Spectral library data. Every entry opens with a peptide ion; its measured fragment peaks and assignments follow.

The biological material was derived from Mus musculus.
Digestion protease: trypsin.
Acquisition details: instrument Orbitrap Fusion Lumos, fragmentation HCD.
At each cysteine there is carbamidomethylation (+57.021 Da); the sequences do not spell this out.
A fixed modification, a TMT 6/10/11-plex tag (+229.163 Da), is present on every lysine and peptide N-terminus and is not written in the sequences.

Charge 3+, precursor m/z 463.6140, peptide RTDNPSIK
[
175.071 <5>,
175.119 <7>,
178.199 <25>,
178.206 <17>,
222.157 <6>,
230.170 <34> [tag ion],
265.684 <30>,
301.676 <100> [b3(2+)],
301.688 <5>,
310.189 <4>,
344.213 <8>,
344.249 <5>,
350.185 <10> [b4-17(2+)],
358.698 <12> [b4(2+)],
361.239 <8>,
376.276 <70> [y1],
407.224 <6> [b5(2+)],
436.743 <10>,
441.735 <10> [b6-18(2+)],
444.278 <5>,
450.740 <17> [b6(2+)],
455.245 <5>,
470.293 <6> [b2-17],
472.272 <32>,
474.267 <6>,
489.360 <29> [y2],
571.319 <14>,
576.392 <27> [y3],
585.320 <21> [b3-17],
602.346 <14> [b3],
615.856 <4>,
616.352 <9>,
617.358 <10>,
617.859 <13>,
673.444 <30> [y4],
699.362 <26> [b4-17],
716.389 <9> [b4],
787.487 <14> [y5],
985.563 <5>,
1074.573 <5>
]
Posterior probability: 0.99

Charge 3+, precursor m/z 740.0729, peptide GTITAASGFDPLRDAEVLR
[
120.081 <4> [imm. F],
175.119 <18> [y1],
178.203 <7>,
183.149 <3>,
230.170 <6> [tag ion],
387.272 <6> [y3],
388.240 <8> [b2],
473.329 <4> [a3],
482.272 <4> [internal-DPLR],
501.324 <10> [b3],
526.299 <9> [y9-17(2+)],
534.812 <100> [y9(2+)],
584.361 <4> [b4-18],
587.352 <16> [y5],
602.372 <14> [b4],
645.414 <4> [a5],
673.409 <16> [b5],
682.352 <14> [internal-PLRDAE],
702.378 <11> [y6],
744.445 <13> [b6],
781.420 <8>,
816.434 <5> [b14(2+)],
831.478 <7> [b7],
841.453 <6> [y7-17],
866.509 <6>,
888.498 <7> [b8],
894.504 <6>,
902.476 <6>,
912.516 <5>,
916.473 <18> [b16(2+)],
954.537 <7> [y8-17],
966.007 <7> [b17(2+)],
1008.580 <5>,
1030.542 <4>,
1031.042 <8>,
1032.546 <10>,
1035.567 <4> [b9],
1051.589 <18> [y9-17],
1068.615 <8> [y9],
1150.593 <40> [b10]
]
Posterior probability: 0.99